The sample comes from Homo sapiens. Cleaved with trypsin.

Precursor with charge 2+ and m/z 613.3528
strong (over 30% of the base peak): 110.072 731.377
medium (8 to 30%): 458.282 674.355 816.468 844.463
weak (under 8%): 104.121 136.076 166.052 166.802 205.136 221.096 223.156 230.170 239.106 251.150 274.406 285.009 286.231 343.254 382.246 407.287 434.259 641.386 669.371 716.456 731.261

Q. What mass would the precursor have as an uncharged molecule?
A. By the relation M = (m/z − 1.00728) × 2, M is 1224.691 Da.

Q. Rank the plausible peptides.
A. [+229.1629]-LDTDGIHLL (good)

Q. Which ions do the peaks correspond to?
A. 382.246 = y3, 343.254 = b1, 458.282 = b2, 674.355 = b4, 731.377 = b5, 844.463 = b6, 816.468 = a6, 223.156 = internal-IH-CO, 251.150 = internal-IH, 110.072 = H immonium, 230.170 = whole tag